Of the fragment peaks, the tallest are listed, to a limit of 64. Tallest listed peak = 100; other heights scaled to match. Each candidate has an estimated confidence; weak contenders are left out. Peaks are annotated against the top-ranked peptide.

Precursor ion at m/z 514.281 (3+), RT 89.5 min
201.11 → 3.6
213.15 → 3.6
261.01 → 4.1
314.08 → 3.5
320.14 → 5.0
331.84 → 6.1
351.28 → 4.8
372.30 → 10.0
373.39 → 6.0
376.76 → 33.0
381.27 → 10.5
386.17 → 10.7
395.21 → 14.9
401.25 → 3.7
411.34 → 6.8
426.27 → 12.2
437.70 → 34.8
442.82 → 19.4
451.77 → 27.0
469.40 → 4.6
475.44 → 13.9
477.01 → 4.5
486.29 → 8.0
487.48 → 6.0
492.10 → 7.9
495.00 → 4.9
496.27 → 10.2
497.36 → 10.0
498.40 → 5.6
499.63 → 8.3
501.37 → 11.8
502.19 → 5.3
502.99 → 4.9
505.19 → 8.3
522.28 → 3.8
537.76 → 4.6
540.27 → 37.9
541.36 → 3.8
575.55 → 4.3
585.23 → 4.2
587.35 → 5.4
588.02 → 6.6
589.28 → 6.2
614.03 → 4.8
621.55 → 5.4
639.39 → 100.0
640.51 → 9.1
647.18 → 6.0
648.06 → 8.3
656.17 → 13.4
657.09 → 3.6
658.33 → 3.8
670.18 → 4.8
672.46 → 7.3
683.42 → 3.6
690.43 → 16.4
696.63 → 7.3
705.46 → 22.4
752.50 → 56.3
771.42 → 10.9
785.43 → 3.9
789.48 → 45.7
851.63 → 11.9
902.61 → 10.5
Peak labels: {"411.34": "y3", "540.27": "y4", "639.39": "y5", "752.50": "y6", "376.76": "y6^2+", "851.63": "y7", "426.27": "y7^2+", "477.01": "y8^2+", "648.06": "y11^2+", "705.46": "y12^2+", "589.28": "b5", "690.43": "b6", "789.48": "b7", "395.21": "b7^2+", "902.61": "b8", "451.77": "b8^2+", "501.37": "b9^2+", "522.28": "y4-H2O", "442.82": "b8-H2O^2+", "541.36": "y4 13C", "640.51": "y5 13C"}
Proposed sequence: MDKTITVLVETYK
Certainty: 0.99
Runners-up: nothing close
Modified residues: none
Molecular formula: C69H117N15O22S
Calculated mass: 1539.8218 Da
Share of listed intensity explained: 60%
Bonds covered: 8 of 12
Residues whose order the peaks leave open: K3-I5, T11-K13

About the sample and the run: The sample was obtained from Staphylococcus aureus subsp. aureus str. Newman. The proteins underwent trypsin digestion. Acquired with CID fragmentation. Fragment m/z values are accurate only to about 0.5.